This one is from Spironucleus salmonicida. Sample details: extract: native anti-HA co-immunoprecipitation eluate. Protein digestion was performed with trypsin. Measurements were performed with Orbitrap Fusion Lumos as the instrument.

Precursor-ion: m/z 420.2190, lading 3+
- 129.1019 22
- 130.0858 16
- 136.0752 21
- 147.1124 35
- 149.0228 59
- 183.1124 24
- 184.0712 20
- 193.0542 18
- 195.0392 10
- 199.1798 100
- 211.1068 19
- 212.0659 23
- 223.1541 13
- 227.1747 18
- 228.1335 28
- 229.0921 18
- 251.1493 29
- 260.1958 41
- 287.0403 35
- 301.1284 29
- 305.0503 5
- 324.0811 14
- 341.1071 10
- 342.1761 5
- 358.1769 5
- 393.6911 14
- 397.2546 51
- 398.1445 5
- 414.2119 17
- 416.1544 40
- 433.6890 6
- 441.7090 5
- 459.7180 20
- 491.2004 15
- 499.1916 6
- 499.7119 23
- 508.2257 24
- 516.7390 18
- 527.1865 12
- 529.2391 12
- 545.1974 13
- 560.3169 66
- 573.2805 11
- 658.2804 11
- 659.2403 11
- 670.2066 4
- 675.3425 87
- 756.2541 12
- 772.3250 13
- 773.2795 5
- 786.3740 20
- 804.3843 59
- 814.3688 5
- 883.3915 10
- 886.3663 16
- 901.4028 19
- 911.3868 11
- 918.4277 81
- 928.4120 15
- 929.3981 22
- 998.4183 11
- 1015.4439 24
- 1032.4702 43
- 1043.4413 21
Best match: ILNNEDYHLK (prob. 99%)
Modified residues: none
Molecular formula: C56H87N15O18
Monoisotopic mass: 1257.6354 Da
Precursor mass error: -0.1 ppm
Explained intensity: 67%
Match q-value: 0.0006
Protein: Dynamin (SS50377_14011, V6LP58)
Species: Spironucleus salmonicida
Order not fixed by the main ion series: none
Assigned peaks: {"199.1798": "a(2)", "675.3425": "y(5)", "918.4277": "y(7)", "560.3169": "y(4)", "804.3843": "y(6)", "397.2546": "y(3)", "1032.4702": "y(8)", "260.1958": "y(2)", "416.1544": "int. DYH", "147.1124": "y(1)", "251.1493": "int. HL", "301.1284": "int. YH", "228.1335": "int. LN", "1015.4439": "y(8)-NH3", "508.2257": "y(8)-NH3++", "129.1019": "y(1)-H2O", "136.0752": "Imm-Y", "459.7180": "y(7)++", "786.3740": "y(6)-H2O", "901.4028": "y(7)-NH3", "516.7390": "y(8)++", "227.1747": "b(2)", "229.0921": "int. NN", "414.2119": "precursor-H2O+++", "130.0858": "y(1)-NH3", "393.6911": "y(6)-H2O++", "545.1974": "int. EDYH", "223.1541": "int. HL-CO", "529.2391": "int. DYHL", "573.2805": "y(9)++", "342.1761": "int. LNN"}